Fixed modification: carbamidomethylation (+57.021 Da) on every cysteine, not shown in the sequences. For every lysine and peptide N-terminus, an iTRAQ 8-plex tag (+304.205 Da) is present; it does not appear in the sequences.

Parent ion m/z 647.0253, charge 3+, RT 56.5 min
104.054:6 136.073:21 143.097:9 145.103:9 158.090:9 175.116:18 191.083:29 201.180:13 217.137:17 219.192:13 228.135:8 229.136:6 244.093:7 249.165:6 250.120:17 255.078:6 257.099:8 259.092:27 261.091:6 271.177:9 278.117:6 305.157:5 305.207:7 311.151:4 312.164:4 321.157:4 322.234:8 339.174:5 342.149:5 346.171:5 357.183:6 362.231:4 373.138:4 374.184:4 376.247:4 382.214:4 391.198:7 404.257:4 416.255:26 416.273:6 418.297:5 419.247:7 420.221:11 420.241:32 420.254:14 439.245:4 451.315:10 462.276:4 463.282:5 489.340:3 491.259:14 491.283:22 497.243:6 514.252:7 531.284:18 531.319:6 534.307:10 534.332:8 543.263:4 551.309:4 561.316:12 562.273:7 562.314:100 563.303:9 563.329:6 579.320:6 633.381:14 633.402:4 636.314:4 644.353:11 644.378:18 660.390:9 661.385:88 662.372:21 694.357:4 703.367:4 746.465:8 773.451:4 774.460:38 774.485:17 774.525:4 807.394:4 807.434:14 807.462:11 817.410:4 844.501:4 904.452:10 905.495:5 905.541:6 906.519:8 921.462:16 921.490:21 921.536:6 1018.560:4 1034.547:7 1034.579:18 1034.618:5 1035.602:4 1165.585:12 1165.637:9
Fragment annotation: b3 562.314, b4 661.385, b5 774.460, b1 420.241, y3 416.255, b2 491.283, immonium Y 136.073, y7 921.490, y4 531.284, y5 644.378, y8 1034.579, y1 175.116, y6 807.434, y9 1165.585, y7-NH3 904.452, y1-NH3 158.090, y2-NH3 271.177, internal IN 228.135, y4-NH3 514.252, internal DQ 244.093, internal INY 391.198, immonium M 104.054, a2 463.282, b6 905.495
Suggested sequence: DAAVIMINYIDQIR (0.99)
Calculated monoisotopic mass: 1938.0551 Da | Mass error: -0.5 ppm | Matched intensity: 47% | Bonds covered: 12 of 13 | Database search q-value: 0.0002 | Residues the ladder does not order: Q12-I13

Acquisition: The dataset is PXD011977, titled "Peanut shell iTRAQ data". Source organism: Arachis hypogaea. Sample details: run type: fraction series; material: shell; extract: high-pH reversed-phase peptide fraction; itraq channels: mixed treatment conditions. The protease used was trypsin. Instrument for these spectra: TripleTOF 5600.